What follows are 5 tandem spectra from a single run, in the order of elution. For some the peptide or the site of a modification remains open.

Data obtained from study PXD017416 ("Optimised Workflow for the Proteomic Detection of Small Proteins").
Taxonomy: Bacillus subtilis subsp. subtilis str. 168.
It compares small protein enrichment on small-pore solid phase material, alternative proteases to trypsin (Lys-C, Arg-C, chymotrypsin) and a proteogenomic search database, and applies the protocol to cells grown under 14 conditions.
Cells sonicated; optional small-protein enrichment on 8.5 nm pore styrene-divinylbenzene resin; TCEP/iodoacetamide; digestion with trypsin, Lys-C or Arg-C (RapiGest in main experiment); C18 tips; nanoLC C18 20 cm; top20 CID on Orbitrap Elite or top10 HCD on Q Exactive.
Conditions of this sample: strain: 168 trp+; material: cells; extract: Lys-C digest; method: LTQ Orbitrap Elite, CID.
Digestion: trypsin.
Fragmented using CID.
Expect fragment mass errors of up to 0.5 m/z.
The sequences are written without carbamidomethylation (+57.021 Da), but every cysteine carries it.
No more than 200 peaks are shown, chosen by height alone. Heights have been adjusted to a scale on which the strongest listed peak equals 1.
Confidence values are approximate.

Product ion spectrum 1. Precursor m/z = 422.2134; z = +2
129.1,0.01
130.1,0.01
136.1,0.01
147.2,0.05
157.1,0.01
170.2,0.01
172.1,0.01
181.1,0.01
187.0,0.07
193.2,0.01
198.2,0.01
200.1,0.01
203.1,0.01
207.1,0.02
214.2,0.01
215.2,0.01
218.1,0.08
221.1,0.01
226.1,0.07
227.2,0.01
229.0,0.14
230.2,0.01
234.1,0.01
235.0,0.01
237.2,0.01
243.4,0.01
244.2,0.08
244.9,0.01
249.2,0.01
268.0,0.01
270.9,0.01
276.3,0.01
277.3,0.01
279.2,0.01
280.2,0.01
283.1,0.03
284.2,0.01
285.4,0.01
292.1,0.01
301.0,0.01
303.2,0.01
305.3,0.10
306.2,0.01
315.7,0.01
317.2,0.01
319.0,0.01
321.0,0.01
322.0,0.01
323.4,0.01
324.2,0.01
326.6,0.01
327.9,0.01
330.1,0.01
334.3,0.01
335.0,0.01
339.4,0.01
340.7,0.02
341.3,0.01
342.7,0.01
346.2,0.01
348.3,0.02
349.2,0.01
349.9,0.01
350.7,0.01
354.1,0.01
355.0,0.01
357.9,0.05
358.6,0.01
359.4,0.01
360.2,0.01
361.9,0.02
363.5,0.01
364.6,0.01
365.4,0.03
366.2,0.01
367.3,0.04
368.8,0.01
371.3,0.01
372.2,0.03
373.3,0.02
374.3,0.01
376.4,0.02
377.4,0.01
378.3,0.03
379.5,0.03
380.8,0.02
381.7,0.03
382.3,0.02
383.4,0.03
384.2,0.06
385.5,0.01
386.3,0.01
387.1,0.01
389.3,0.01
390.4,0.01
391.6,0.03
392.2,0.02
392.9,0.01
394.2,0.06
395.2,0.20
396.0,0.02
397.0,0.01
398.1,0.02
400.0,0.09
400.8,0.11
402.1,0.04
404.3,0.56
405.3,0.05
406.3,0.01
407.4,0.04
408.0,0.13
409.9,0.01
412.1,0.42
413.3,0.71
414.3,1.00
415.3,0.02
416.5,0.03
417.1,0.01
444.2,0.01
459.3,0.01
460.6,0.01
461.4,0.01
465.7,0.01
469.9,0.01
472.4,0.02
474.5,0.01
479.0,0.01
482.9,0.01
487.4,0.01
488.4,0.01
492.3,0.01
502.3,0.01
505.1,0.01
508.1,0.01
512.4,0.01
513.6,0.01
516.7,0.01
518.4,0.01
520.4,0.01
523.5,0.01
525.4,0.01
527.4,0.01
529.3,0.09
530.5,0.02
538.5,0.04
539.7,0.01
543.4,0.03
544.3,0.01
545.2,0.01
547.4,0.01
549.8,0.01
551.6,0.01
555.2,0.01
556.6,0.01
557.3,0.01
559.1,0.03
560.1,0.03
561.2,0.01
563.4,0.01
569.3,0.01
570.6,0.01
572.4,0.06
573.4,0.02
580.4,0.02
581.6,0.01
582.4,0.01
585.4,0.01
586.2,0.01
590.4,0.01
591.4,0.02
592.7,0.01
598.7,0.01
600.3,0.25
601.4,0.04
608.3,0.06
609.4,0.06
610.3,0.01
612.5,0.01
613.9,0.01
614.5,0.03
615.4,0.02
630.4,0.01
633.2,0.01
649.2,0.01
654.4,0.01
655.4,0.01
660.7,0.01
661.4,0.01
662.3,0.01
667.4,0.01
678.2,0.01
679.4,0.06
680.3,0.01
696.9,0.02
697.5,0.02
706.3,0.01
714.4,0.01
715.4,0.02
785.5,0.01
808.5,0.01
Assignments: 147.2 (y1); 218.1 (y2); 226.1 (b2-H2O); 244.2 (b2); 283.1 (b3-H2O); 412.1 (b4-H2O); 413.3 (precursor-H2O^2+); 414.3 (y4); 415.3 (y4 isotope); 543.4 (y5); 544.3 (y5 isotope); 600.3 (y6); 601.4 (y6 isotope); 608.3 (b6-H2O)
Candidate: ENGEPVAK
Confidence: 90%
Error: -1.4 ppm
Explained intensity: 43%
Backbone bonds with an ion: 5 of 7
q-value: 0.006
From protein: 2,3-bisphosphoglycerate-independent phosphoglycerate mutase (gpmI, P39773)
Position in protein: 241-248
Organism: Bacillus subtilis
Observed mass: 842.412 Da
Stretches of unproven order: E1-N2, P5-V6

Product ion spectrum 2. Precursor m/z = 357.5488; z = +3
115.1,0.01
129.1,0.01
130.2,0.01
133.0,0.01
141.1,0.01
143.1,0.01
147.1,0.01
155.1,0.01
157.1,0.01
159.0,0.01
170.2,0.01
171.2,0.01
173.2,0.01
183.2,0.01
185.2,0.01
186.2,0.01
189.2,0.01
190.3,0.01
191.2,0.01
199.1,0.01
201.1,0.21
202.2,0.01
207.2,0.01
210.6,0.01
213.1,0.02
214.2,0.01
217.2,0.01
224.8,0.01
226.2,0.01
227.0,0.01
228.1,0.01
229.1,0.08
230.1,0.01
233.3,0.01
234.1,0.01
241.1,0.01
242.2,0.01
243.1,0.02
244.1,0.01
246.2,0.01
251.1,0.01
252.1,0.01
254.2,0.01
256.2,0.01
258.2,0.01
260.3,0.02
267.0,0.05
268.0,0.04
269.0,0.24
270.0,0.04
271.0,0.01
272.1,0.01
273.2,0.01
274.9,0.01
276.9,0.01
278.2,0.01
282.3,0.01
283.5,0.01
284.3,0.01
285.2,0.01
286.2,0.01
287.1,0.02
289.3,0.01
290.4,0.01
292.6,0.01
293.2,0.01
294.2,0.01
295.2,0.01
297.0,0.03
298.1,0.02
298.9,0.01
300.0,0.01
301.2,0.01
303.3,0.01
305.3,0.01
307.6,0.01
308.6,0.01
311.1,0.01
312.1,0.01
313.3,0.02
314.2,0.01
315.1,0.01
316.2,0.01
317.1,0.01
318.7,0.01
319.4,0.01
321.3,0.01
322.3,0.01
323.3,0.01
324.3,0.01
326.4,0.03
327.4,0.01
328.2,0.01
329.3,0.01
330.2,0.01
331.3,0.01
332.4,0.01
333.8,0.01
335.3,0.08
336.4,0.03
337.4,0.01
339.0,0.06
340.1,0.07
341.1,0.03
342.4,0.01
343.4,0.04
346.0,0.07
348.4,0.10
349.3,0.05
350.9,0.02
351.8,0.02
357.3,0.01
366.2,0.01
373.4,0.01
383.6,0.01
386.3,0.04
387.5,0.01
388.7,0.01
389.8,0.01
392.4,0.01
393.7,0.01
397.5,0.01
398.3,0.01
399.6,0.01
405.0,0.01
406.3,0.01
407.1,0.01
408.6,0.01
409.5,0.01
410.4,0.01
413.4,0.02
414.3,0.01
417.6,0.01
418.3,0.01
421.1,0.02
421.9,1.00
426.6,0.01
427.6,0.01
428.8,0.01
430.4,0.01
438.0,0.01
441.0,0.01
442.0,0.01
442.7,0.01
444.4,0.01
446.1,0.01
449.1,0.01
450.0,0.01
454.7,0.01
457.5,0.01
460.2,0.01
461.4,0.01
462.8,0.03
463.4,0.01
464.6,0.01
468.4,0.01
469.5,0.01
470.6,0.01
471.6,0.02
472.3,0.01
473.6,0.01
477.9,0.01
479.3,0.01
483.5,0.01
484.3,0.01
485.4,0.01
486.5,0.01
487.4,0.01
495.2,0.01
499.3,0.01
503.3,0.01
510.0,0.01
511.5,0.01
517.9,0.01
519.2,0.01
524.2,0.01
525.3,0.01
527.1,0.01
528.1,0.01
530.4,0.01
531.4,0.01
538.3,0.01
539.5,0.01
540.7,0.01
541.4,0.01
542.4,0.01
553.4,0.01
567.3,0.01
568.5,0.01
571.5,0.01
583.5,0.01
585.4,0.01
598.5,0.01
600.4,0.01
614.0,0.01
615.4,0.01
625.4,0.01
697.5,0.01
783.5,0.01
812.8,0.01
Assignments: 201.1 (a2); 229.1 (b2); 386.3 (y6^2+); 421.9 (y7^2+); 462.8 (b8^2+)
Candidate: DIARQNLLK
Confidence: 90%
Error: +0.2 ppm
Explained intensity: 40%
Backbone bonds with an ion: 3 of 8
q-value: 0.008
From protein: Probable glycine dehydrogenase (decarboxylating) subunit 1 (gcvPA, P54376)
Position in protein: 353-361
Organism: Bacillus subtilis
Observed mass: 1069.625 Da
Stretches of unproven order: D1-I2, R4-L8

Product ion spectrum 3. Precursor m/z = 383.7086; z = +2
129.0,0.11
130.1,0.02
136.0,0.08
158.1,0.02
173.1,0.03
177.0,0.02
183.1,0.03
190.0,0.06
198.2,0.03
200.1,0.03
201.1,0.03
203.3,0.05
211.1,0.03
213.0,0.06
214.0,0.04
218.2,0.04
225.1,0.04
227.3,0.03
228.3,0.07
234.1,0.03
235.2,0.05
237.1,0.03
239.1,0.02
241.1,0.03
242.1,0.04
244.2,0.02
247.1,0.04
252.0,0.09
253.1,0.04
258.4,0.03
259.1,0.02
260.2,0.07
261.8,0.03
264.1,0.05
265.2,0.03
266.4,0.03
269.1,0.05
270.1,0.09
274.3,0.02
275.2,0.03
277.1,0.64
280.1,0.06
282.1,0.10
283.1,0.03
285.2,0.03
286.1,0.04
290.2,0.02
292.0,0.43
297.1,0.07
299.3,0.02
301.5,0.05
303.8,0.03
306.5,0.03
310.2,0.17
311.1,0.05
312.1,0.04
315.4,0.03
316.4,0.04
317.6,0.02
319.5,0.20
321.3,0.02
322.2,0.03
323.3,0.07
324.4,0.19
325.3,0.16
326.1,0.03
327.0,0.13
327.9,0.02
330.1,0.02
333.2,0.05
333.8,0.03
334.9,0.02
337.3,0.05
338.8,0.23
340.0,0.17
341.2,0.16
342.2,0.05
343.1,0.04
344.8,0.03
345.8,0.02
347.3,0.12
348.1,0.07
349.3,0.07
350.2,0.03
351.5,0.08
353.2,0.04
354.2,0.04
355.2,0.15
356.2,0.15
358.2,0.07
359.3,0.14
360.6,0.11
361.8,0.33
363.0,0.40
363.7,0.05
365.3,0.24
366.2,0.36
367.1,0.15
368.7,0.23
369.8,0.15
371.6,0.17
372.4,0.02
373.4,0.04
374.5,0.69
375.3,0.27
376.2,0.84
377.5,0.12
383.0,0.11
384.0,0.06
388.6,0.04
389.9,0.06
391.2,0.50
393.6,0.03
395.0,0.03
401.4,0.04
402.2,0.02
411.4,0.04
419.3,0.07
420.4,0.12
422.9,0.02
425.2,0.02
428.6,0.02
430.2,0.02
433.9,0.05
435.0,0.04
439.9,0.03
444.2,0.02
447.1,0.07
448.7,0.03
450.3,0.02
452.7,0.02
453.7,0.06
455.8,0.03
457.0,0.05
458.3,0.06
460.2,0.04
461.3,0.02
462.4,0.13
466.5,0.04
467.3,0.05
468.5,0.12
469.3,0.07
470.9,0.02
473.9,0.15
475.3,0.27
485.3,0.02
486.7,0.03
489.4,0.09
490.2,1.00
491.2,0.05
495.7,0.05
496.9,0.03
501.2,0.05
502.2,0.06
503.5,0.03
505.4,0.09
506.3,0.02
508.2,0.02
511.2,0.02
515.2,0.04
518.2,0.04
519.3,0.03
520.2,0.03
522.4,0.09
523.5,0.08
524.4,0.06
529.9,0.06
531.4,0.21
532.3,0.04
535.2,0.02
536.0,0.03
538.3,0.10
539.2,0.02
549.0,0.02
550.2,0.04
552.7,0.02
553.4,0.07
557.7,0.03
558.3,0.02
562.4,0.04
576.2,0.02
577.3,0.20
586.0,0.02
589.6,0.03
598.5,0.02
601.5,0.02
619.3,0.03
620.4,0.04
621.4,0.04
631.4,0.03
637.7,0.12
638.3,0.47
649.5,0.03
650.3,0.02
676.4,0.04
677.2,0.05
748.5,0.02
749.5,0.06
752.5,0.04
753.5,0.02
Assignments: 129.0 (y1-H2O); 292.0 (b2); 333.2 (y3); 363.0 (b3); 374.5 (precursor-H2O^2+); 475.3 (y5); 505.4 (b5); 506.3 (b5 isotope); 638.3 (y6)
Candidate: KYAAADK
Confidence: 35%
Other contenders: another sequence or form [65%]
Observed mass: 765.403 Da

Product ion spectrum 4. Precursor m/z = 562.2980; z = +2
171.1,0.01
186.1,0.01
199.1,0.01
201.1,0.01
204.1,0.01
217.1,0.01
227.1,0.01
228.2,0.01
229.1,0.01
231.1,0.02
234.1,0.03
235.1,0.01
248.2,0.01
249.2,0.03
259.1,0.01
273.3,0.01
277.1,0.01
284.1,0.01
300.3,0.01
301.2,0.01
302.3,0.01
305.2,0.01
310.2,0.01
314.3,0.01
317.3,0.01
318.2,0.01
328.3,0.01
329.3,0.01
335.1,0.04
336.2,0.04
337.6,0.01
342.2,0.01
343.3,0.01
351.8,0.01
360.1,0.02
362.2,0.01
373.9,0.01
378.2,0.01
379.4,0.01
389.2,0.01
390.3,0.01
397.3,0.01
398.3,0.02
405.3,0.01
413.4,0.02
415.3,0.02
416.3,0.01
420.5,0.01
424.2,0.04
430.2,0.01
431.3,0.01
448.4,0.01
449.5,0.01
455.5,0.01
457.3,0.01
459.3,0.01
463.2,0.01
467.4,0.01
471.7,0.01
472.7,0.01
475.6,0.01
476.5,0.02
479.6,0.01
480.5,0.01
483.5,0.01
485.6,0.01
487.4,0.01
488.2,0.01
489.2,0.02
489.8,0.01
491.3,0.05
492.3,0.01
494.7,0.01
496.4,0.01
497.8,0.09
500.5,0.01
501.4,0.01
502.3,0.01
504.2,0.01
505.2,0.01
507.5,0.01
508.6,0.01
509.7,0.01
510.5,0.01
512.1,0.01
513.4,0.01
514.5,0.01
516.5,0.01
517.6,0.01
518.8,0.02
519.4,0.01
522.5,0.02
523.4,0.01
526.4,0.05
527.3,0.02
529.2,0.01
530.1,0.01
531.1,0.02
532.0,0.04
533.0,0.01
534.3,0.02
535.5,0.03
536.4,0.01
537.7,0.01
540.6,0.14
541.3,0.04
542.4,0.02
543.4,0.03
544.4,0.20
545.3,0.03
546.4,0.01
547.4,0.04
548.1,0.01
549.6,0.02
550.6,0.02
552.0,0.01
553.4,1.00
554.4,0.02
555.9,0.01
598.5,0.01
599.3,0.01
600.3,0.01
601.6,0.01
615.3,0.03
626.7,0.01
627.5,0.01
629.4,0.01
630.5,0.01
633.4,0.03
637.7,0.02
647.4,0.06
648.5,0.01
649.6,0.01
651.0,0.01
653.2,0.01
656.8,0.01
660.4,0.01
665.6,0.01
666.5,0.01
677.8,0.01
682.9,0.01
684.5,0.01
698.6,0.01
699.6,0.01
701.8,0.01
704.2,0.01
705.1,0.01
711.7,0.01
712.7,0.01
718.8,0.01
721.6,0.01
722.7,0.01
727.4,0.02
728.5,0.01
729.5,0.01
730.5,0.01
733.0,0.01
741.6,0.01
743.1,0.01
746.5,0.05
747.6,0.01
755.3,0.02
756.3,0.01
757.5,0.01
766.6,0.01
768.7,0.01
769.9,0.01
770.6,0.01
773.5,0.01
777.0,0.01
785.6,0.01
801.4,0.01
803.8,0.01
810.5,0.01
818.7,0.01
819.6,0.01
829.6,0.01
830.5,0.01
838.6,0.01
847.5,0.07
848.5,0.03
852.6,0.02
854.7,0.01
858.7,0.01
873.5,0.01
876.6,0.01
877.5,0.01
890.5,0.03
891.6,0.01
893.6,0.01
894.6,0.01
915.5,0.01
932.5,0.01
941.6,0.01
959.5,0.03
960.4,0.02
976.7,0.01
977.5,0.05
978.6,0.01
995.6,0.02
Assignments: 249.2 (a2); 424.2 (y7^2+); 491.3 (y4); 492.3 (y4 isotope); 497.8 (y8^2+); 553.4 (precursor-H2O^2+); 615.3 (b5-H2O); 633.4 (b5); 647.4 (y5); 648.5 (y5 isotope); 746.5 (y6); 747.6 (y6 isotope); 847.5 (y7); 959.5 (b8-H2O); 960.4 (b8-H2O isotope)
Candidate: EFTVRWGTK
Confidence: 99%
Error: -0.7 ppm
Explained intensity: 39%
Backbone bonds with an ion: 5 of 8
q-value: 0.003
From protein: Uncharacterized protein YdjI (ydjI, O34789)
Position in protein: 98-106
Organism: Bacillus subtilis
Observed mass: 1122.581 Da
Stretches of unproven order: W6-K9

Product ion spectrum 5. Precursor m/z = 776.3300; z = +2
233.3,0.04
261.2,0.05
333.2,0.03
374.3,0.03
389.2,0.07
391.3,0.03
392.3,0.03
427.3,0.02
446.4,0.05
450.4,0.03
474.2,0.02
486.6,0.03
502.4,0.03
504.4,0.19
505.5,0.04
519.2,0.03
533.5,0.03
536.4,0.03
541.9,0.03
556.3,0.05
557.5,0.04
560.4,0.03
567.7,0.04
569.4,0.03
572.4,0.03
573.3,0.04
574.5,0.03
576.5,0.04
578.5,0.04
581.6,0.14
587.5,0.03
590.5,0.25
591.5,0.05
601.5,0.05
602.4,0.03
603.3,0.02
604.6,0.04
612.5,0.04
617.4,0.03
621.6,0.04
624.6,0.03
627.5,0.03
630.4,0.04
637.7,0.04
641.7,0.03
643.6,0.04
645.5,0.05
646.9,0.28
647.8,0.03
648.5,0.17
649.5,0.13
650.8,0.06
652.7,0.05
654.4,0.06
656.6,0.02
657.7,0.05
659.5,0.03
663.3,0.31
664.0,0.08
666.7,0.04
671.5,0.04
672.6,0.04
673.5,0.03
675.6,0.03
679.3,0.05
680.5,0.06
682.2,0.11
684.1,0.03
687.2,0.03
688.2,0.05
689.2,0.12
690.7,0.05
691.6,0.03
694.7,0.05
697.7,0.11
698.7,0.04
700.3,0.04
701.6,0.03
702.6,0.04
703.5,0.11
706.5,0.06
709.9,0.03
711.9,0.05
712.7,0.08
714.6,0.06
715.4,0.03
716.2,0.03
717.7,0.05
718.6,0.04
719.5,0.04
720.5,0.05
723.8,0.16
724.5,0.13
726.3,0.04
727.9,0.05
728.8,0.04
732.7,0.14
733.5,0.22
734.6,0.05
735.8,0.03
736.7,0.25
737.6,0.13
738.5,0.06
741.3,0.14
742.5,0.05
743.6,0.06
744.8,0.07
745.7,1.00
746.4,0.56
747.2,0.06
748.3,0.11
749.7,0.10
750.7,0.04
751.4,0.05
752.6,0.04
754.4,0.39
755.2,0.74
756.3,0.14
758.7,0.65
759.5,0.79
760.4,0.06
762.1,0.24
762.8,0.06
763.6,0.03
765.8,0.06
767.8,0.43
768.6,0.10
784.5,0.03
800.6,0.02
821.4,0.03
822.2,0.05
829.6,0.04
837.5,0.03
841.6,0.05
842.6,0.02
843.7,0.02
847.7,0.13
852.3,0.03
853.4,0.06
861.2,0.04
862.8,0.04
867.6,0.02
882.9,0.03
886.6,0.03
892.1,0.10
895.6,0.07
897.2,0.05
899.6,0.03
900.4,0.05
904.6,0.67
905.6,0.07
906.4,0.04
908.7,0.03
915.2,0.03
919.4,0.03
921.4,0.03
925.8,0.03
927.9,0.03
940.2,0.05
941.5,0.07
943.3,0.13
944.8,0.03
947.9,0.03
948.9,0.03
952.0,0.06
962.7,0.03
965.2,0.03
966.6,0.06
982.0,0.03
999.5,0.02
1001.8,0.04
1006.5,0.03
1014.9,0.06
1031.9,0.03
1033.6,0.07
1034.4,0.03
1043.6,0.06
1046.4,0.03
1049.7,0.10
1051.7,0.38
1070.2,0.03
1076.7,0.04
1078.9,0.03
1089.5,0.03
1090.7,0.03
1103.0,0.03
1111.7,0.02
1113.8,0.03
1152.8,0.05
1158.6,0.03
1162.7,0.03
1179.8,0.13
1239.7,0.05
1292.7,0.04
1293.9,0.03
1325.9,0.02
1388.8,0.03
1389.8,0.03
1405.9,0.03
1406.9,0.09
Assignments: no ion series assigned
Candidate: no peptide assigned
Observed mass: 1550.645 Da